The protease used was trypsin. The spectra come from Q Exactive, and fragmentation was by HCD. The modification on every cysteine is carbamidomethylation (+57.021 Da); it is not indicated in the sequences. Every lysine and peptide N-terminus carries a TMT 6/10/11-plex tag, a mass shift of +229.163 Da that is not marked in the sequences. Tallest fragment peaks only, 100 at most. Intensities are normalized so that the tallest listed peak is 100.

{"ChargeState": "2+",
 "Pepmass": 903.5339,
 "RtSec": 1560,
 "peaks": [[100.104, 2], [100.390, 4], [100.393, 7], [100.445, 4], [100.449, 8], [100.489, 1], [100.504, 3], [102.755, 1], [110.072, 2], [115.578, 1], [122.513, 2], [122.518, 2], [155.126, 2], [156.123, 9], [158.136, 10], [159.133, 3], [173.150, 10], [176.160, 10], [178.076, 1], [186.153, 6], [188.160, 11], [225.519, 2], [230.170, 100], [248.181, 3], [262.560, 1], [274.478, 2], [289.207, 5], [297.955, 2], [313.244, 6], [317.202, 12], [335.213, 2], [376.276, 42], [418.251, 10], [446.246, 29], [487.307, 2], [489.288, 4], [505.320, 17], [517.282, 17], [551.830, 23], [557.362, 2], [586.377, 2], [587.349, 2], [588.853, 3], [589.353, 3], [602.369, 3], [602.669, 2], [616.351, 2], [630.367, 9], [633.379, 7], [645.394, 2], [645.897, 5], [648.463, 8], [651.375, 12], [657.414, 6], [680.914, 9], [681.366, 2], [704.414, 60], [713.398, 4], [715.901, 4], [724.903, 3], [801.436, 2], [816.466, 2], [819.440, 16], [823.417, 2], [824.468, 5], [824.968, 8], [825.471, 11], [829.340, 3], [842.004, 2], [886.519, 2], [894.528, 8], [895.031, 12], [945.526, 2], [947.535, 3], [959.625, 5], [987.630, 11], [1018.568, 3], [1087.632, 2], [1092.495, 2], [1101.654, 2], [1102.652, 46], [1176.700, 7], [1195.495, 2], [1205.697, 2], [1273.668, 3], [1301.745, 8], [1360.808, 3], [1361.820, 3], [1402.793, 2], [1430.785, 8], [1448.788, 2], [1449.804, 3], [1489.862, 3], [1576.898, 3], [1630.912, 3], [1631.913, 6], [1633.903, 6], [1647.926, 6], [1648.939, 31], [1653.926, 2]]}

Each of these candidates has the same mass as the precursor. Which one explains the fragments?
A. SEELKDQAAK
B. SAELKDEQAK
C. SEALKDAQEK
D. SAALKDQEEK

C. b and y ions matched to peaks: 8 for A, 16 for B, 23 for C and 8 for D.

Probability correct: 99%
Identified fragments: whole tag (230.170), a1+ (289.207), b1+ (317.202), y1+ (376.276), a2+ (418.251), b2+ (446.246), y2-H2O+ (487.307), a3+ (489.288), y2+ (505.320), b3+ (517.282), b6++ (551.830), int(LKD) (586.377), b7++ (587.349), y6++ (588.853), y6++ iso1 (589.353), a4+ (602.369), y3-NH3+ (616.351), b4+ (630.367), y3+ (633.379), y7++ (645.394), b8++ (651.375), int(ALKD) (657.414), y8++ (680.914), y4+ (704.414), b9++ (715.901), y5-H2O+ (801.436), y5+ (819.440), precursor-H2O++ (894.528), precursor-H2O++ iso1 (895.031), a5+ (959.625), b5+ (987.630), b6+ (1102.652), y6+ (1176.700), b8+ (1301.745), y8+ (1360.808), y8+ iso1 (1361.820), a9+ (1402.793), b9+ (1430.785), y9+ (1489.862)